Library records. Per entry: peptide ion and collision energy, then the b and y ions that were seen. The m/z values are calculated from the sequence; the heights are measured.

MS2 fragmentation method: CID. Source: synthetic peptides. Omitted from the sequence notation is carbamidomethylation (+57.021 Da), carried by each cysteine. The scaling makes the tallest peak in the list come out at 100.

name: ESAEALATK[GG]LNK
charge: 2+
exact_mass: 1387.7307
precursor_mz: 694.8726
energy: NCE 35
peak_mz: [261.156, 288.119, 374.240, 417.162, 486.795, 488.199, 551.317, 564.798, 586.835, 601.283, 616.378, 630.351, 672.320, 717.425, 773.368, 788.462, 901.547, 972.584, 1015.505, 1101.626, 1128.589, 1172.663, 1242.632]
rel_int: [10, 3, 14, 4, 2, 8, 3, 4, 9, 17, 27, 3, 15, 61, 6, 100, 52, 32, 10, 7, 11, 2, 8]
assignment: ["y2", "b3", "y3", "b4", "y8²⁺", "b5", "y9²⁺", "b10²⁺", "y10²⁺", "b6", "y4", "y11²⁺", "b7", "y5", "b8", "y6", "y7", "y8", "b9", "y9", "b10", "y10", "b11"]

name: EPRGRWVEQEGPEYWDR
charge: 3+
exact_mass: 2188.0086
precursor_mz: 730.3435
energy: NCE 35
peak_mz: [569.791, 634.313, 639.289, 704.312, 711.350, 775.871, 903.913, 922.405, 1007.956]
rel_int: [20, 20, 40, 40, 60, 20, 20, 40, 100]
assignment: ["b9²⁺", "b10²⁺", "y4", "y11²⁺", "b12²⁺", "b13²⁺", "y14²⁺", "y7", "b16²⁺"]

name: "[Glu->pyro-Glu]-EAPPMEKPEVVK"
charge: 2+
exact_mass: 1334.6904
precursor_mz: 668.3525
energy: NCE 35
peak_mz: [246.181, 280.129, 345.250, 377.182, 480.265, 508.222, 528.792, 571.345, 577.318, 637.265, 699.440, 828.483, 959.523, 991.455, 1056.576, 1090.524, 1189.592]
rel_int: [3, 5, 3, 6, 1, 3, 7, 19, 100, 3, 17, 11, 4, 5, 13, 5, 4]
assignment: ["y2", "b3", "y3", "b4", "y8²⁺", "b5", "y9²⁺", "y5", "y10²⁺", "b6", "y6", "y7", "y8", "b9", "y9", "b10", "b11"]